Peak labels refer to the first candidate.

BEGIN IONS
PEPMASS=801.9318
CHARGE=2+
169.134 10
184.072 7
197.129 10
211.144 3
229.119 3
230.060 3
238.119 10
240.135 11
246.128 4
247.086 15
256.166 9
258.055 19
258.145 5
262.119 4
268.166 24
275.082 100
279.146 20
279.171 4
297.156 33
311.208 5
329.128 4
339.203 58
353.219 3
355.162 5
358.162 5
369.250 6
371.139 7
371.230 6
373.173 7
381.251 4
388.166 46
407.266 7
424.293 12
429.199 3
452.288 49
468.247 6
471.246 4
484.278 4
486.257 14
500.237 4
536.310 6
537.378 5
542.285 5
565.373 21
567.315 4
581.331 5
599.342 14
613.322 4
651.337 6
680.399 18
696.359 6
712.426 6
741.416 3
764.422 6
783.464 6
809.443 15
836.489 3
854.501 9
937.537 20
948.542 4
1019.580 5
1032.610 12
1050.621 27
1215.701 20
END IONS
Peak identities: {"b2": 275.082, "int. PVAA": 339.203, "int. PVAAI": 452.288, "b3": 388.166, "int. PVA": 268.166, "int. PVAAII": 565.373, "y11": 1215.701, "b2-NH3": 258.055, "a2": 247.086, "int. IDEK": 486.257, "int. AAI": 256.166, "b3-NH3": 371.139, "int. DEK": 373.173, "y3": 407.266, "y6": 764.422, "y5": 651.337, "y4": 536.310, "int. EKI": 371.230, "int. AAII": 369.250, "int. IDE": 358.162, "int. DEK-H2O": 355.162, "y9": 1019.580, "int. LPVA": 381.251, "y8": 948.542, "int. IIDE": 471.246, "y2": 279.171, "int. EKI-H2O": 353.219}
Putative IDs:
1. NC(+57.02)LPVAAIIDEKIF - 99%
Calculated monoisotopic mass: 1601.8487 Da
Matched intensity: 59%
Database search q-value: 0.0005
Taxon: Caenorhabditis elegans
Neutral mass: 1601.849 Da

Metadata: The sample was obtained from Caenorhabditis elegans. The digest was prepared with chymotrypsin.